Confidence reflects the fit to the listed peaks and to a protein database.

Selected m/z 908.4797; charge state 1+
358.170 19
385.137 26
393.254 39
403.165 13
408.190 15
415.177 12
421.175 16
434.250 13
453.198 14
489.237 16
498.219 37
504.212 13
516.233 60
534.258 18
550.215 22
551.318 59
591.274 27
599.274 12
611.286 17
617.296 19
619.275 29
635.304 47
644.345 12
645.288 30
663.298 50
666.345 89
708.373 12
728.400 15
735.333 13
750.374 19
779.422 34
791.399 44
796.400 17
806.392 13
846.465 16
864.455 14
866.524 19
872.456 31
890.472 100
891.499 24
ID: LEDGTFKV, confident, 99%
PTMs: none | Monoisotopic mass: 907.4651 Da | Precursor mass error: +8.1 ppm | Explained intensity: 55% | Protein match: NmrA-like family domain-containing protein 1 (NMRAL1, Q9HBL8) | Order taken from the database: L1-E2
Ion assignments: b(3) at 358.170, y(3) at 393.254, b(4) at 415.177, DGTF internal at 421.175, b(5)-H2O at 498.219, b(5) at 516.233, y(5) at 551.318, a(6) at 635.304, b(6)-H2O at 645.288, b(6) at 663.298, y(6) at 666.345, b(7) at 791.399, precursor-H2O at 890.472

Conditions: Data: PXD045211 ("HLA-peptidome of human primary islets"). The sample material stems from Homo sapiens. The sample: material: pancreatic islets; clinical group: non-diabetic donor; treatment: none (untreated); extract: HLA class I-bound peptides (W6/32 immunoprecipitation). Take into account that no protease digestion was applied to these peptides. The data come from timsTOF SCP.